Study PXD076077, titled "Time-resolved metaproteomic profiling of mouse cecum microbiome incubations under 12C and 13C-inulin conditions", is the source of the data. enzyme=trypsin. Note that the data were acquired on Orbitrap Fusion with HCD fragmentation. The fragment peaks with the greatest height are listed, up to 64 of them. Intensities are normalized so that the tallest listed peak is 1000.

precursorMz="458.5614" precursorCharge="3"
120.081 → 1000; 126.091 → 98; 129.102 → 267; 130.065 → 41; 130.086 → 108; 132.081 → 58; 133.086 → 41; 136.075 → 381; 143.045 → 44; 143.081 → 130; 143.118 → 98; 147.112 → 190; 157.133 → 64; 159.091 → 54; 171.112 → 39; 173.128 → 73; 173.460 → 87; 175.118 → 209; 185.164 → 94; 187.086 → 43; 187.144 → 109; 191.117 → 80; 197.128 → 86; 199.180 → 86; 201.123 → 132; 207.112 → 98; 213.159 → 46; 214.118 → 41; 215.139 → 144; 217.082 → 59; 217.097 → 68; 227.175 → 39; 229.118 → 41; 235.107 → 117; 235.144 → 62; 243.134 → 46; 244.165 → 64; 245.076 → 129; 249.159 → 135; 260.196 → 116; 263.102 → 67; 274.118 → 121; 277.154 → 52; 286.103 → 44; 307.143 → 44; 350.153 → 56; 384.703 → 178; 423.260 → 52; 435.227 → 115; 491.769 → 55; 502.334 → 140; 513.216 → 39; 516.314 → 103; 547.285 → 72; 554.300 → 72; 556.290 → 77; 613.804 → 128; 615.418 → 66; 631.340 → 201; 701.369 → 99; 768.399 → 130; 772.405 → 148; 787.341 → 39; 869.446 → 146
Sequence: FDELTHDLVER
P(correct): 99%
Molecular formula: C60H92N16O21; Calculated mass: 1372.6623 Da; Matched intensity: 37%; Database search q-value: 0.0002; Precursor neutral mass: 1372.662 Da; Residues the ladder does not order: L8-E10
Fragment ions: 120.081 (F immonium) | 175.118 (y1+) | 235.107 (a2+) | 263.102 (b2+) | 384.703 (y6++) | 435.227 (y7++) | 491.769 (y8++) | 516.314 (y4+) | 547.285 (y9-H2O++) | 556.290 (y9++) | 613.804 (y10++) | 631.340 (y5+) | 768.399 (y6+) | 869.446 (y7+)